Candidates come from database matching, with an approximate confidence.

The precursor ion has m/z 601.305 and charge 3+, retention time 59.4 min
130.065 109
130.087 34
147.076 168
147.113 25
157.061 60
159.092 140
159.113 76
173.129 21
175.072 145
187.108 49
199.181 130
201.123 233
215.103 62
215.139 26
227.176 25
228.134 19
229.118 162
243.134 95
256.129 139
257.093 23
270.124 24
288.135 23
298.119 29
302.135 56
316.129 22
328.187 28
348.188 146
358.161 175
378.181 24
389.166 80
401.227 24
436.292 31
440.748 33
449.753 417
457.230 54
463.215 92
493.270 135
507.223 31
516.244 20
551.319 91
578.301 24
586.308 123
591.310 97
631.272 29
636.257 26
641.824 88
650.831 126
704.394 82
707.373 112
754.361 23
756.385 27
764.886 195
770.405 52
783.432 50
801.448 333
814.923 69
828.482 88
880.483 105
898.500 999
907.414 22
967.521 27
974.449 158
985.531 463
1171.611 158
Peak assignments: y9 at 898.500; y10 at 985.531; y9^2 at 449.753; y8 at 801.448; internal DL-CO at 201.123; y14^2 at 764.886; internal DLE at 358.161; a2 at 147.076; internal DL at 229.118; y11 at 1171.611; y4 at 348.188; b2 at 175.072; W immonium at 159.092; b3-H2O at 256.129; y10^2 at 493.270; y12^2 at 650.831; y11^2 at 586.308; y13^2 at 707.373; y9-H2O at 880.483; y6 at 591.310; internal LE at 243.134; y5 at 463.215; internal PPLKD at 551.319; y12-H2O^2 at 641.824; y7 at 704.394; b4 at 389.166; internal SV-CO at 159.113; internal VD at 215.103; b2-H2O at 157.061; internal SVD at 302.135; internal VDLE at 457.230; y8-H2O at 783.432; internal SV at 187.108; y1-NH3 at 130.087; y9-H2O^2 at 440.748; internal PPLK at 436.292; internal EW-H2O at 298.119; internal VDL at 328.187; y10-H2O at 967.521; internal LE-CO at 215.139; y1 at 147.113; y8^2 at 401.227; internal EW-CO at 288.135; internal EW at 316.129; internal LEWS at 516.244
Sequences that fit:
1) SSVDLEWSPPLKDGGSK (0.99)
Formula: C79H124N20O28 | Monoisotopic mass: 1800.8894 Da | Explained intensity: 86% | Organism: Mus musculus | Precursor neutral mass: 1800.893 Da

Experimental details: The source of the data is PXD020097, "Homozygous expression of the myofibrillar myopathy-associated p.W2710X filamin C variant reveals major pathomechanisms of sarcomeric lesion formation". The sample was taken from Mus musculus. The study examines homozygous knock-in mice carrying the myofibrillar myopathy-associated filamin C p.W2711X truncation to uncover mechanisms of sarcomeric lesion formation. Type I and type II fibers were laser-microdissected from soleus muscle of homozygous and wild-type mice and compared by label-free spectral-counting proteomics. Recorded for this sample: material: soleus muscle fiber sarcoplasm, laser-microdissected; extract: tryptic digest. Enzyme used for proteolysis: trypsin. Analysis was carried out on Q Exactive.